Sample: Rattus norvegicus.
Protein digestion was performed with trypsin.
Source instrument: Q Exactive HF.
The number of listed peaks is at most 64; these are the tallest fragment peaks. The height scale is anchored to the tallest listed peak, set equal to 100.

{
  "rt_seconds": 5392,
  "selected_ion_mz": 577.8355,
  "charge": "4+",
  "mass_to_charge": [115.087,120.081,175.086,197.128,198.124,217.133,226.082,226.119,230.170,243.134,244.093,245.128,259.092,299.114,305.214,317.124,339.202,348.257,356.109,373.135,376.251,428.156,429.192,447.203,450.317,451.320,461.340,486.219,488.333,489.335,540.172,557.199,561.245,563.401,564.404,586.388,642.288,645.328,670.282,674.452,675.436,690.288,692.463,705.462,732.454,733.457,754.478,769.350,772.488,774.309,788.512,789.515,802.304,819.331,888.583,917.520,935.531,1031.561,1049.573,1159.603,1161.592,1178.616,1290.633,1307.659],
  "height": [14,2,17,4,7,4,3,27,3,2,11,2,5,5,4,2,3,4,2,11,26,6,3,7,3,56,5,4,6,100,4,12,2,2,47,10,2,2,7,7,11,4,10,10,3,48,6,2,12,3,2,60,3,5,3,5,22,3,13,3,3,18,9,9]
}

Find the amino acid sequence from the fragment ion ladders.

Since the precursor at m/z 577.8355 has charge 4+, its neutral mass is 2307.313 Da.

y ladder, starting at 19.018 for water plus a proton, read from the C-terminus:
y1 451.320: +432.302 = K(+304.21)
y2 564.404: +113.084 = L/I
y3 692.463: +128.059 = Q
y4 789.515: +97.052 = P
y5 888.583: +99.068 = V
Beyond the last y ion, up to the whole peptide (MH+): 1419.74 = unidentified residues

We read the b series from the N-terminus, starting from a proton (1.007):
b1 376.251: +375.244 = A with the terminal +304.21
b2 489.335: +113.084 = L/I
b3 586.388: +97.053 = P
b4 733.457: +147.069 = F
b? 935.531: +202.074 = a gap (could be A + M, or D + S, in either order)
b? 1049.573: +114.042 = N
b? 1178.616: +129.043 = E
b? 1307.659: +129.043 = E

Given the precursor mass, the b ion at 1307.659 and the y ion at 888.583 break bonds that are 113.09 apart: L/I

These singly charged ions give only part of the sequence: [TMTpro]-ALPF{202.074}NEELVPQLK[TMTpro]. L stands for leucine or isoleucine, which have the same mass.

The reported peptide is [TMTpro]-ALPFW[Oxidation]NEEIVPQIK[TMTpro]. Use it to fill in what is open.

- W[Oxidation]: calculated 202.074, observed 202.074
The peptide's calculated mass is 2307.312 Da.

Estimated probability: 90%
Identified fragments: Imm-F = 120.08 | internal VP = 197.13 | internal PQ-CO = 198.12 | internal PF-CO = 217.13 | internal NE-H2O = 226.08 | internal PQ = 226.12 | internal EI = 243.13 | internal NE = 244.09 | internal PF = 245.13 | internal EE = 259.09 | tag ion = 305.21 | internal W[Oxidation]N = 317.12 | internal PQI = 339.20 | a1 = 348.26 | internal NEE = 373.14 | b1 = 376.25 | internal PFW[Oxidation] = 447.20 | y1 = 451.32 | a2 = 461.34 | internal NEEI = 486.22 | b2 = 489.34 | internal PFW[Oxidation]N = 561.25 | y2 = 564.40 | b3 = 586.39 | y3-H2O = 674.45 | y3-NH3 = 675.44 | internal PFW[Oxidation]NE = 690.29 | y3 = 692.46 | a4 = 705.46 | b4 = 733.46 | y4-NH3 = 772.49 | y4 = 789.52 | internal PFW[Oxidation]NEE = 819.33 | y5 = 888.58 | b5-H2O = 917.52 | b5 = 935.53 | b6-H2O = 1031.56 | b6 = 1049.57 | b7-NH3 = 1161.59 | b7 = 1178.62 | b8-NH3 = 1290.63 | b8 = 1307.66